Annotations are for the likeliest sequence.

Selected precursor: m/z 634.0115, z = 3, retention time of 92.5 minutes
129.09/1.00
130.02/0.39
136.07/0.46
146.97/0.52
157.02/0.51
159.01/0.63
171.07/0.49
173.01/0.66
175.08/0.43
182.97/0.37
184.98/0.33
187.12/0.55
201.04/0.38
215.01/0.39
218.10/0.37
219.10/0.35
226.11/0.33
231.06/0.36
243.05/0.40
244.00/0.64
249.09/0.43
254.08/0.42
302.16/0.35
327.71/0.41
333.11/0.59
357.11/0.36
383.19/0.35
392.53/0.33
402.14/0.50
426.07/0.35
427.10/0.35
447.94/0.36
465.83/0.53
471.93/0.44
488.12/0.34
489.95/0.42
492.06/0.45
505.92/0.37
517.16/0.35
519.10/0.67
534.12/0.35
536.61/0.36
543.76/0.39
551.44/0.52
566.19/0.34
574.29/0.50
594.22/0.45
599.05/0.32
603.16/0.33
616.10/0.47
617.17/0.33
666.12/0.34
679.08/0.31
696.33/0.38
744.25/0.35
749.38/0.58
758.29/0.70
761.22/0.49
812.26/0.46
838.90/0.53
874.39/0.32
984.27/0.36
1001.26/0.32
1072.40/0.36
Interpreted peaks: y1 (146.97), y3 (333.11), y8 (758.29), y15^2 (696.33), b2 (187.12), b7 (566.19), b11^2 (465.83), a2 (159.01)
Candidates, best first:
1. GEAGPPGPPGIVIGTGPLGEK: 85%
Elemental formula: C85H138N22O27; Calculated mass: 1899.0102 Da; Error: +1.3 ppm; Intensity explained: 15%; Backbone bonds with an ion: 7 of 20; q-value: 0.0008; Species: Homo sapiens; Neutral mass: 1899.013 Da; Stretches of unproven order: G1-E2, A3-P6, P8-I11, V12-I13, G14-L18, G19-E20

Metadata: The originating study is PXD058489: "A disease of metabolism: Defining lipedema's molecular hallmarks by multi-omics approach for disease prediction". Source organism: Homo sapiens. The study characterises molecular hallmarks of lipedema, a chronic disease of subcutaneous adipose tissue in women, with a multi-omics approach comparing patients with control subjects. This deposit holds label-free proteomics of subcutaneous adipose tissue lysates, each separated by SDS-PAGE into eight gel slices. Conditions of this sample: run type: fraction series; material: subcutaneous adipose tissue; fraction: gel slice 1. Digestion protease: trypsin. The instrument used was Orbitrap Fusion Lumos. Fragment tolerance: 0.5 m/z.